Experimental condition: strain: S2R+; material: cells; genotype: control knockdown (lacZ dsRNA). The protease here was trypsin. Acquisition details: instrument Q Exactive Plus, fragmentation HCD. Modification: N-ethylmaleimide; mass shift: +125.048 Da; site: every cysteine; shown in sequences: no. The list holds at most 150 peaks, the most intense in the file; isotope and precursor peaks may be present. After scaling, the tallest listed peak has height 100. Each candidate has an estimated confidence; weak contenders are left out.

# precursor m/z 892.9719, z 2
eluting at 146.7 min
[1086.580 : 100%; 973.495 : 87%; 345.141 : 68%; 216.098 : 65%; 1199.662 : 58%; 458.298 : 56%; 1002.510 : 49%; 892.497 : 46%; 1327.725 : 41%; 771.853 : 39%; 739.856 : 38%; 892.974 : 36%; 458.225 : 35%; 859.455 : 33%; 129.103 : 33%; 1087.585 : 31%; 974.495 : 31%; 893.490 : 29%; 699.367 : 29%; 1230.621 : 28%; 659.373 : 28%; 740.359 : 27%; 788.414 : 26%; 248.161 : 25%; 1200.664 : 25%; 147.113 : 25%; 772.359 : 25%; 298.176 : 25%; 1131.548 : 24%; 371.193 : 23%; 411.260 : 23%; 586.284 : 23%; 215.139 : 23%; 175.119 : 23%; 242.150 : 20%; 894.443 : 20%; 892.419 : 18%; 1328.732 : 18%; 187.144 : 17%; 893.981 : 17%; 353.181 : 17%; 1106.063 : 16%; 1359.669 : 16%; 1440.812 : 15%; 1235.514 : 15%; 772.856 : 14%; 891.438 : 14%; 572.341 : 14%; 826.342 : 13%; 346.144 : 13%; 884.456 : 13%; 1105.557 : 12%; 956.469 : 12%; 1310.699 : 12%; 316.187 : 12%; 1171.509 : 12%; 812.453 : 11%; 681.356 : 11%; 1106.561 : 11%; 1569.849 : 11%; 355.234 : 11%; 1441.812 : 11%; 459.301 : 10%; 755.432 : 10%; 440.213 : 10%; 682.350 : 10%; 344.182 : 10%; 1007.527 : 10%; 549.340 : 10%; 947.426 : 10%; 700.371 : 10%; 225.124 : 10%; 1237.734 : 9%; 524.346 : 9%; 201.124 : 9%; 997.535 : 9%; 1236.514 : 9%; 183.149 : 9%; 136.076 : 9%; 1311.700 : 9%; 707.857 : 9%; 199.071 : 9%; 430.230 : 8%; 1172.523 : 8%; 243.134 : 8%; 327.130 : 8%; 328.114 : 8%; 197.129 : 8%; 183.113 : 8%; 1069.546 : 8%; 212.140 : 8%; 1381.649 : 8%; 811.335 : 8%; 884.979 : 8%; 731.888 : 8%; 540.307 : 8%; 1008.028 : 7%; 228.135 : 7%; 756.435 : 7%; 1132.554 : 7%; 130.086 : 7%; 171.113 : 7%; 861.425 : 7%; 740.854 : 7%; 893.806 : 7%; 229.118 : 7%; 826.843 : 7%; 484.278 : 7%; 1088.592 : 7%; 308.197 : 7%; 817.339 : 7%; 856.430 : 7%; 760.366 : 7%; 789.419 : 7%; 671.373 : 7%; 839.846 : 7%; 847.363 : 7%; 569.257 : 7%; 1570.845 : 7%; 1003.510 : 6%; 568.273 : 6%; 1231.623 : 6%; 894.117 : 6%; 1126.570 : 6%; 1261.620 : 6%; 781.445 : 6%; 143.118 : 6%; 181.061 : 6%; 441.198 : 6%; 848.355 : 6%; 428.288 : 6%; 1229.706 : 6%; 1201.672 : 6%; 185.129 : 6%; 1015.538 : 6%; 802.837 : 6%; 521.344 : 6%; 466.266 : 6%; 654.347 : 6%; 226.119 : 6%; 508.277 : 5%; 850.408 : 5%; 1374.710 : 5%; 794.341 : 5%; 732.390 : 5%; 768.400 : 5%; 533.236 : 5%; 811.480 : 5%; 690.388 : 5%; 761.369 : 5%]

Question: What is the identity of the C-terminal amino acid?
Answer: That is lysine (K).

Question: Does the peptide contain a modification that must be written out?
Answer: No modification to report.

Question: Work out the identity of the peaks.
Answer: y1-H2O = 129.103, y1-NH3 = 130.086, y1 = 147.113, int IT-CO = 187.144, int IT-H2O = 197.129, b2-NH3 = 199.071, int IT = 215.139, b2 = 216.098, int EL-H2O = 225.124, int LN = 228.135, int LQ = 242.150, int EL = 243.134, y2 = 248.161, b3-H2O = 327.130, b3-NH3 = 328.114, b3 = 345.141, b3 M+1 = 346.144, int QEL-H2O = 353.181, int LQL = 355.234, int QEL = 371.193, y8 2+ = 430.230, b4-H2O = 440.213, b4-NH3 = 441.198, b4 = 458.225, y4 = 458.298, y4 M+1 = 459.301, int ELQL = 484.278, b5-H2O = 568.273, b5-NH3 = 569.257, y5 = 572.341, b5 = 586.284, y6 = 659.373, a6 = 671.373, b6-H2O = 681.356, b6 = 699.367, b6 M+1 = 700.371, y7 = 788.414, y7 M+1 = 789.419, b7 = 812.453, y8 = 859.455, prec-NH3 2+ = 884.456, prec 2+ = 892.974, y9-NH3 = 956.469, y9 = 973.495, y9 M+1 = 974.495, b9 = 997.535, y10-NH3 = 1069.546, y10 = 1086.580, y10 M+1 = 1087.585, y10 M+2 = 1088.592, b10 = 1126.570, y11 = 1199.662, y11 M+1 = 1200.664, y11 M+2 = 1201.672, y12-NH3 = 1310.699, y12-NH3 M+1 = 1311.700, y12 = 1327.725, y12 M+1 = 1328.732, y13 = 1440.812, y13 M+1 = 1441.812, y14 = 1569.849, y14 M+1 = 1570.845

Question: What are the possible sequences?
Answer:
* SQELQLLNAESNPITK: near certain, 99%

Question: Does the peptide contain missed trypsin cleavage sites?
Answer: There are none.

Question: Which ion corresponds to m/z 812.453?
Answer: m/z 812.453 corresponds to b7, i.e. the first 7 residues (SQELQLL), charge 1+.

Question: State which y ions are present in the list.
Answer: y1, y2, y4, y5, y6, y7, y8, y9, y10, y11, y12, y13 and y14.

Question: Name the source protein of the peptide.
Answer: Uncharacterized protein, isoform C (Dmel\CG31635, M9PCB8), residues 357 to 372 (other genes whose proteins hold it: 3).